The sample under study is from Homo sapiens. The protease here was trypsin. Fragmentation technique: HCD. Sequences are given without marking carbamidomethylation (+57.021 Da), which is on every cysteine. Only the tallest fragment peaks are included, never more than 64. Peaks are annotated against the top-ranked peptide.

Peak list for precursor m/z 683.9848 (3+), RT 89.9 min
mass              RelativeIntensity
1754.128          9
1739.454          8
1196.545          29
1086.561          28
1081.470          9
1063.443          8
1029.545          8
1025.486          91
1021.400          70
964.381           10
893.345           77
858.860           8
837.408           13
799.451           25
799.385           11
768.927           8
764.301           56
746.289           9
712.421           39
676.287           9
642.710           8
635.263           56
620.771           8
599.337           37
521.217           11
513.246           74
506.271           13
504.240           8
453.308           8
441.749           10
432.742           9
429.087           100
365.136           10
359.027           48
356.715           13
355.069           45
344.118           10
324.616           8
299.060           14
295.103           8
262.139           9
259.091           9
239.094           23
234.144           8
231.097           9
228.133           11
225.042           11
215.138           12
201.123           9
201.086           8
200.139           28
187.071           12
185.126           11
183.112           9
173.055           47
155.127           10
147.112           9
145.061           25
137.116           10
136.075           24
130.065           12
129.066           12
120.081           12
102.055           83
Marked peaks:
- 102.055: imm(E)
- 147.112: y_1
- 262.139: y_2
- 356.715: b_6++
- 441.749: b_8-H2O++
- 506.271: b_9-H2O++
- 521.217: y_5
- 599.337: b_5
- 635.263: y_6
- 712.421: b_6
- 746.289: y_7-H2O
- 764.301: y_7
- 799.451: b_7
- 893.345: y_8
- 964.381: y_9
- 1021.400: y_10
- 1029.545: b_9
- 1086.561: b_10
Ranking: {"KLEEVLSTEGAEENGN[Deamidated]SDK": "low", "KLEEVLSTEGAEEN[Deamidated]GNSDK": "low"}
The doubt is over which residue is modified.
From protein: Protein phosphatase 1G (PPM1G, O15355) | Residues: 521-539 | Protein's organism: Homo sapiens | Precursor neutral mass: 2048.933 Da